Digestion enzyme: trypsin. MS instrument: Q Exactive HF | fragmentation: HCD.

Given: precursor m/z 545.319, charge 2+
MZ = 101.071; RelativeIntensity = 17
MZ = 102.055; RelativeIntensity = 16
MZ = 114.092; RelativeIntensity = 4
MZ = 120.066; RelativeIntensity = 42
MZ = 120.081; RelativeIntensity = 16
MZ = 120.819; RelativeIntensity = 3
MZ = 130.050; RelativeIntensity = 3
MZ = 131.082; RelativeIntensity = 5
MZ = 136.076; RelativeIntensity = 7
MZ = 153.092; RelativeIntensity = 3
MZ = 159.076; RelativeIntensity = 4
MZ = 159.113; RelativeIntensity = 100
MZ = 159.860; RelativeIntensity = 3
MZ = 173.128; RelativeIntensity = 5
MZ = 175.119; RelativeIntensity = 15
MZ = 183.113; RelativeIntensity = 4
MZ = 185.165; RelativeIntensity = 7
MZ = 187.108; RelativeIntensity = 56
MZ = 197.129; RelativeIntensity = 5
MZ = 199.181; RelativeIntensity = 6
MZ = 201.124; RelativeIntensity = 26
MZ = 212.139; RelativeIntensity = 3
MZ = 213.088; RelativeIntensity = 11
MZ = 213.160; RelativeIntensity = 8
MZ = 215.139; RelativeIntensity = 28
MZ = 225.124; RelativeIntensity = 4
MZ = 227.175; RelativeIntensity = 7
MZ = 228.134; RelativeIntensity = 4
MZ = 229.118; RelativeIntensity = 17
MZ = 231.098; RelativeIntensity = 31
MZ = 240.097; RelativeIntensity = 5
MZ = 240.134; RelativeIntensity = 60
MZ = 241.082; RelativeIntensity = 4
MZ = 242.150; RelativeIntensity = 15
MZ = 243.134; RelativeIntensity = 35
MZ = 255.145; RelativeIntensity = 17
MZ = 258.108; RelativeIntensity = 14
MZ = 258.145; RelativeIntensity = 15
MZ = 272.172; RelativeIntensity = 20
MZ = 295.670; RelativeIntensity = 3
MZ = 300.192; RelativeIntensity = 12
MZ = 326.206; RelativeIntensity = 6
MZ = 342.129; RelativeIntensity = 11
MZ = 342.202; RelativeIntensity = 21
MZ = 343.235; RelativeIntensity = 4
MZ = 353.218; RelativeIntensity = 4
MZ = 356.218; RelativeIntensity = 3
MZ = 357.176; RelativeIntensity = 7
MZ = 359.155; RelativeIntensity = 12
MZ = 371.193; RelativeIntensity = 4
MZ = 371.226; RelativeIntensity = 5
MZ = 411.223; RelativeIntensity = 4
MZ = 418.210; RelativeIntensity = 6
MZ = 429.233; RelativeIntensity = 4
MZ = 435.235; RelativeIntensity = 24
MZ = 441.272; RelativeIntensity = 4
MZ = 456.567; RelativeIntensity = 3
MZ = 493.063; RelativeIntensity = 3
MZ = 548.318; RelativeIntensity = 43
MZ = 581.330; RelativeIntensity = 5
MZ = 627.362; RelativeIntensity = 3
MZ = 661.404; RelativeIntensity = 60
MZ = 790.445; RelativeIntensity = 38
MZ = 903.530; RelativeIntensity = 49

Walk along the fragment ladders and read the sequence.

From precursor m/z 545.319 and charge 2+, the neutral mass comes to 1088.623 Da.

Starting from water plus a proton (19.018), the y series reads from the C-terminus:
y1 175.119: +156.101 = R
y2 272.172: +97.053 = P
y3 435.235: +163.063 = Y
y4 548.318: +113.083 = L/I
y5 661.404: +113.086 = L/I
y6 790.445: +129.041 = E
y7 903.530: +113.085 = L/I
MH+ - last y ion: 186.10 = a gap, perhaps S + V

b-ion ladder, read starting at the N-terminus, from a single proton (1.007):
b2 187.108: +186.101 = a gap, perhaps S + V
b3 300.192: +113.084 = L/I
b4 429.233: +129.041 = E

Result: {186.101}LELLYPR, incomplete where a mass is shown. Leu and Ile weigh the same, so both are written L.

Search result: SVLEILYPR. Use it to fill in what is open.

- SV: calculated 186.100, observed 186.101
Whole peptide: calculated 1088.623 Da, measured 1088.623.

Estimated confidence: confident
Fragment matches:
102.055 imm. E
136.076 imm. Y
159.113 a2
175.119 y1
185.165 int VL-CO
187.108 b2
199.181 int IL-CO
213.160 int VL
215.139 int LE-CO
225.124 int LE-H2O
227.175 int IL
243.134 int LE
255.145 y2-NH3
272.172 y2
300.192 b3
342.202 int VLE
356.218 int LEI
411.223 b4-H2O
418.210 y3-NH3
429.233 b4
435.235 y3
548.318 y4
661.404 y5
790.445 y6
903.530 y7